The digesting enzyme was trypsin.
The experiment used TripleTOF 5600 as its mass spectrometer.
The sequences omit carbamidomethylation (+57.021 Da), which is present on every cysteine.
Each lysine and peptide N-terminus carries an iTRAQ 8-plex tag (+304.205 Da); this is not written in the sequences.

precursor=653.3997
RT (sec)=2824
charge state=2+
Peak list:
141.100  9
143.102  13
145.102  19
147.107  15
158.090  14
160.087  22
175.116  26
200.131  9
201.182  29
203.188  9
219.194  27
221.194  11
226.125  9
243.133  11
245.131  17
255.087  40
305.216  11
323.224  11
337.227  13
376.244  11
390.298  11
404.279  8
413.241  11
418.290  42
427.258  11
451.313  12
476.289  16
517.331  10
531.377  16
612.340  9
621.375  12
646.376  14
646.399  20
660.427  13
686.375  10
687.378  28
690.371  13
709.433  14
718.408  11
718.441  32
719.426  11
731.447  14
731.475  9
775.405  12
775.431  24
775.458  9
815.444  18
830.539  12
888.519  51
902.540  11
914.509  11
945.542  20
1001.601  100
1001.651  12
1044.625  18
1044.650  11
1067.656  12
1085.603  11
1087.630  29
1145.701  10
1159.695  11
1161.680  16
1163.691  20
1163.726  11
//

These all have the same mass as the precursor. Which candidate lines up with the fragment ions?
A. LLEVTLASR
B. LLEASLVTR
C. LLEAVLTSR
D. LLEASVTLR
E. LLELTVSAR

Best fit: C

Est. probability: 0.99
Annotation:
158.090	y1-NH3
175.116	y1
390.298	a1
413.241	LEAV internal
418.290	b1
476.289	y4
531.377	b2
646.399	y6
660.427	b3
731.447	b4
775.431	y7
830.539	b5
888.519	y8
1044.650	b7